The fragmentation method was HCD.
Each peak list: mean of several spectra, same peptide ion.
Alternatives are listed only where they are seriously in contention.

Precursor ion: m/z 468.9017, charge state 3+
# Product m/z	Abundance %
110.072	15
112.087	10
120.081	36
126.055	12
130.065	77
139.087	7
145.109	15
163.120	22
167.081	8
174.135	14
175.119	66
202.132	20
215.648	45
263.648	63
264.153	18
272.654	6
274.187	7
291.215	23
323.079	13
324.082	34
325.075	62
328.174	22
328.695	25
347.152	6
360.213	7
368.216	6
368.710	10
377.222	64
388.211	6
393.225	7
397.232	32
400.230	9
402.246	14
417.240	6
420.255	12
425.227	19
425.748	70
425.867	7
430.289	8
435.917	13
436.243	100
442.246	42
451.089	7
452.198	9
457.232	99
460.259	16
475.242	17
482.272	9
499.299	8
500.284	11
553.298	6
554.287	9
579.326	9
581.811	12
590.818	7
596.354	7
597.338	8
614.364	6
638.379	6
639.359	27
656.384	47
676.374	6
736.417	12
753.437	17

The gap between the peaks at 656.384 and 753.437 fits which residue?
Gap 97.053: proline (P), residue mass 97.053.

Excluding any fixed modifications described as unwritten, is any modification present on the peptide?
Yes, this peptide carries an iTRAQ 4-plex tag on the N-terminus and phosphorylation on S3.

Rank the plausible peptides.
1) [+144.1021]-GWS[+79.9663]PPPEVRR (prob. 99%)

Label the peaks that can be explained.
436.24 [parent-H3PO4^3]; 457.23 [b3-H3PO4]; 425.75 [y7^2]; 175.12 [y1]; 377.22 [y6^2]; 656.38 [y5]; 215.65 [y3^2]; 639.36 [y5-NH3]; 328.70 [y5^2]; 202.13 [b1]; 753.44 [y6]; 460.26 [y8-H3PO4^2]; 145.11 [tag ion]; 174.14 [a1]; 736.42 [y6-NH3]; 368.71 [y6-NH3^2]; 112.09 [Imm-R-NH3]; 579.33 [int PPEVR]; 554.29 [b4-H3PO4]; 482.27 [int PEVR]; 430.29 [y3]; 360.21 [a2]; 417.24 [y7-NH3^2]; 638.38 [y5-H2O]; 368.22 [y6-H2O^2]; 676.37 [int PPPEVR]; 553.30 [y9-H3PO4^2]; 388.21 [b2]

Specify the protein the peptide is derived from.
Acetyl-coenzyme A synthetase, cytoplasmic (Acss2, Q9QXG4), residues 28 to 37.